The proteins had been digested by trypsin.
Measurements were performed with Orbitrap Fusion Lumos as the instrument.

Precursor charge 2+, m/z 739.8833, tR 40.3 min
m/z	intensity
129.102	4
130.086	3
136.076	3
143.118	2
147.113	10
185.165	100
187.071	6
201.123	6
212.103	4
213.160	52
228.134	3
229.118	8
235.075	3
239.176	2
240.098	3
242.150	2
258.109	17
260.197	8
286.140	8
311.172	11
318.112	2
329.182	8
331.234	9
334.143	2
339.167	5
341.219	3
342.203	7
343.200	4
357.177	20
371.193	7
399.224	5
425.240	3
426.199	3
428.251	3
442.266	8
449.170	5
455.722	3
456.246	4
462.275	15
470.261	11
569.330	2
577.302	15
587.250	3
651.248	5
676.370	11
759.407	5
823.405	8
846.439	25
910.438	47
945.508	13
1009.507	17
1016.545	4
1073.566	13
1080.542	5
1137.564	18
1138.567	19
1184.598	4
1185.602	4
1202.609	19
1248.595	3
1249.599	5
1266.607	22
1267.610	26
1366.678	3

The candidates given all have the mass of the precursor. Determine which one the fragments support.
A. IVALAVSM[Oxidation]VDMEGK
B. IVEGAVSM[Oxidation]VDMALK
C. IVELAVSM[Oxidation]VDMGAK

Answer: B

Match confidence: 0.99
Assignments:
129.102,y1-H2O+
130.086,y1-NH3+
147.113,y1+
185.165,a2+
187.071,EG internal
201.123,VE-CO internal
213.160,b2+
228.134,GAV internal
229.118,VE internal
235.075,SM[Oxidation] internal
240.098,EGA-H2O internal
258.109,EGA internal
260.197,y2+
286.140,VEG internal
318.112,DMA internal
331.234,y3+
334.143,VSM[Oxidation] internal
342.203,b3+
357.177,VEGA internal
399.224,b4+
442.266,a5+
449.170,SM[Oxidation]VD internal
455.722,y8++
462.275,y4+
470.261,b5+
569.330,b6+
577.302,y5+
676.370,y6+
759.407,y7-CH4SO+
823.405,y7+
846.439,y8-CH4SO+
910.438,y8+
945.508,y9-CH4SO+
1009.507,y9+
1016.545,y10-CH4SO+
1073.566,y11-CH4SO+
1080.542,y10+
1137.564,y11+
1138.567,y11+ M+1
1202.609,y12-CH4SO+
1248.595,y12-H2O+
1266.607,y12+
1267.610,y12+ M+1